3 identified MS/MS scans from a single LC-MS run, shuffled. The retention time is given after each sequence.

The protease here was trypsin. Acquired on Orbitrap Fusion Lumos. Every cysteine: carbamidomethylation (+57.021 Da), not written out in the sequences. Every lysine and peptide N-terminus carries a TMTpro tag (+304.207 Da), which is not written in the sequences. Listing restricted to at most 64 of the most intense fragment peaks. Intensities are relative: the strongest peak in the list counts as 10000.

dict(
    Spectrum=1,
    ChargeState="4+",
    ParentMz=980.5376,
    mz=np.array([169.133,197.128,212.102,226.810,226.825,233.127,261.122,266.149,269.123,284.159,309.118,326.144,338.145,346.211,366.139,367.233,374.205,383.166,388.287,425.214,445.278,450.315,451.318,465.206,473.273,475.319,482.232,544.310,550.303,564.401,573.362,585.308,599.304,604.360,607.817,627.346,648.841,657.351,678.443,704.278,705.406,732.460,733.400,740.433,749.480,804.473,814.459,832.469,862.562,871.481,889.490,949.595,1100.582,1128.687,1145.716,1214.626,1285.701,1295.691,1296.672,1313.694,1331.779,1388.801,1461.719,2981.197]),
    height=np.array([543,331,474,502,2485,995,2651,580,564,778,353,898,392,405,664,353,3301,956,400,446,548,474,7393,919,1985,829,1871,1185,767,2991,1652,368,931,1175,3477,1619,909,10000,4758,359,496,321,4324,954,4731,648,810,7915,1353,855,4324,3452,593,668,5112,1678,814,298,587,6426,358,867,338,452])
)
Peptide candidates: {"GIEEVGPNNVPYIVATITSNSAGGQ[Deamidated]PVSLANLK": "probable, 95%"}
Peak labels:
internal-VP-CO: 169.133
internal-VP: 197.128
internal-PN: 212.102
internal-PY-CO: 233.127
internal-PY: 261.122
internal-PVS-H2O: 266.149
internal-GPN: 269.123
internal-PVS: 284.159
internal-PNN: 326.144
internal-PYI: 374.205
internal-GPNN: 383.166
internal-PNNV: 425.214
y1: 451.318
internal-VPYI: 473.273
b2: 475.319
internal-PYIVA: 544.310
y2: 564.401
y8^2: 573.362
b3: 604.360
y3: 678.443
a4: 705.406
y4-NH3: 732.460
b4: 733.400
y4: 749.480
a5: 804.473
b5-H2O: 814.459
b5: 832.469
y5: 862.562
b6-H2O: 871.481
b6: 889.490
y6: 949.595
b8: 1100.582
y8-NH3: 1128.687
y8: 1145.716
b9: 1214.626
a10: 1285.701
b10-H2O: 1295.691
b10-NH3: 1296.672
b10: 1313.694
y10: 1331.779
y11: 1388.801
RT (min): 91.7

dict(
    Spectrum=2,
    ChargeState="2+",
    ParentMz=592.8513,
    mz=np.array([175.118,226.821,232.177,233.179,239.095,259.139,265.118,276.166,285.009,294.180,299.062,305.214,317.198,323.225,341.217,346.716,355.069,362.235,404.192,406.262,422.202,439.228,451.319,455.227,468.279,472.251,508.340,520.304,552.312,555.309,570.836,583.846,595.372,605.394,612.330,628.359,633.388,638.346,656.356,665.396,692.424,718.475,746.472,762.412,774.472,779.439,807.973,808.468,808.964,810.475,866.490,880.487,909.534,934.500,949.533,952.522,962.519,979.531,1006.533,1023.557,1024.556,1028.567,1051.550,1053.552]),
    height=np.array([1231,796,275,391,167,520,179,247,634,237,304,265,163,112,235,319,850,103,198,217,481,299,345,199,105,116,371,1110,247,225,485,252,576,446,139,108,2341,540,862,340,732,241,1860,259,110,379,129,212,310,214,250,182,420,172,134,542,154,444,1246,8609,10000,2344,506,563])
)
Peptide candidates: {"TNLLYTR": "secure, 99%"}
Peak labels:
y1: 175.118
y2-NH3: 259.139
y2: 276.166
intact tag: 305.214
internal-NLL: 341.217
b1: 406.262
y3-NH3: 422.202
y3: 439.228
b2: 520.304
y4: 552.312
precursor-H2O^2: 583.846
a3: 605.394
b3: 633.388
y5: 665.396
a4: 718.475
b4: 746.472
y6-NH3: 762.412
y6: 779.439
b5: 909.534
RT (min): 55.1

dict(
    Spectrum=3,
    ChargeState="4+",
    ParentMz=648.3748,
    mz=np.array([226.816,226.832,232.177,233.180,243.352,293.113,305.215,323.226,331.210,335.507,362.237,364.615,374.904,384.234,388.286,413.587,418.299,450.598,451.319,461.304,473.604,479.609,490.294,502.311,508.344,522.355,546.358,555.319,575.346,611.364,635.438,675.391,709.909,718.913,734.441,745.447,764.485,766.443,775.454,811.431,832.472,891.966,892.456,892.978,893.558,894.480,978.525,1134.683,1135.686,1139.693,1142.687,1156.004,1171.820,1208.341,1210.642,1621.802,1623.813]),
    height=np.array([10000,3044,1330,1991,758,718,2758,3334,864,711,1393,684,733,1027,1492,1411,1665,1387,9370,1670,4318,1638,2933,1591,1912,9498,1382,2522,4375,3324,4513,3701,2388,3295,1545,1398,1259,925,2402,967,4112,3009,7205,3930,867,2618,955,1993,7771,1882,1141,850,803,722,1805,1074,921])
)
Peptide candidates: {"KHQ[Deamidated]FAQSLNYEIAK": "probable, 95%"}
Peak labels:
intact tag: 305.215
b4^3: 384.234
b6^3: 450.598
y1: 451.319
b7^3: 479.609
b3^2: 502.311
y2: 522.355
b9^3: 555.319
b5^2: 611.364
y3: 635.438
b6^2: 675.391
b7-H2O^2: 709.909
b7^2: 718.913
y4: 764.485
b8-H2O^2: 766.443
b8^2: 775.454
b9^2: 832.472
b11^2: 978.525
RT (min): 61.4